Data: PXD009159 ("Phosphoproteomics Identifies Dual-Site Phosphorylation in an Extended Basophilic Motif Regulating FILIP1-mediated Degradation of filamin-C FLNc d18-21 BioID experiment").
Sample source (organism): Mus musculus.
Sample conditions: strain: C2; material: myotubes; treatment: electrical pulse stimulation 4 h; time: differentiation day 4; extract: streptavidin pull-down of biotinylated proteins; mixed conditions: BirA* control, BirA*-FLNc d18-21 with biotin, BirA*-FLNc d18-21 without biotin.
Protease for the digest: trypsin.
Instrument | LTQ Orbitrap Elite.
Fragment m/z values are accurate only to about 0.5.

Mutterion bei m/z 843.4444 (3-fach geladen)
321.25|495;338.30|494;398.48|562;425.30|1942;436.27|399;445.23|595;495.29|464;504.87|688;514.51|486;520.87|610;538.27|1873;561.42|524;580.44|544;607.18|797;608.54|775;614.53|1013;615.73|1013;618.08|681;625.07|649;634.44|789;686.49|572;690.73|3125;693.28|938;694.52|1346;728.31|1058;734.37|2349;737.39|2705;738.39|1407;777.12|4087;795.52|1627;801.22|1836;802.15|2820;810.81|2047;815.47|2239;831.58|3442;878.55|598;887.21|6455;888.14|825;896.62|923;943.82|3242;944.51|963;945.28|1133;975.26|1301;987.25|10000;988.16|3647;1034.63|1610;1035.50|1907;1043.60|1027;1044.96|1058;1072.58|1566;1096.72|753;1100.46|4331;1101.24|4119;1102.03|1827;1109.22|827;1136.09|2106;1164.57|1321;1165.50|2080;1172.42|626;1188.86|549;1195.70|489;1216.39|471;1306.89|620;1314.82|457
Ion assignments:
y2 321.25
b6-H2O 425.30
y3 436.27
b7-H2O 538.27
y21³⁺ 734.37
y13²⁺ 737.39
y23³⁺ 777.12
y14²⁺ 802.15
y16²⁺ 887.21
y7 896.62
y17²⁺ 943.82
y18²⁺ 987.25
y19-H2O²⁺ 1034.63
y19²⁺ 1043.60
y20²⁺ 1072.58
y9 1096.72
y21²⁺ 1100.46
y22²⁺ 1136.09
y23²⁺ 1164.57
Assignment: EAGAGGLSIAVEGPSK(+8)AEIAFEDR(+10)K(+8)
Assignment confidence: high
PTMs: a heavy SILAC label on K16, a heavy SILAC label on R24 and a heavy SILAC label on K25
Calculated monoisotopic mass: 2527.3128 Da
Matched intensity: 48%
Bond coverage: 14 of 24
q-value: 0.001
From protein: Filamin-C (Flnc, Q8VHX6)
Location: 2342-2366
Protein's organism: Mus musculus
Measured neutral mass: 2527.311 Da
Residues the ladder does not order: E1-A2, A10-V11, G13-K16, A17-E18, I19-E22, R24-K25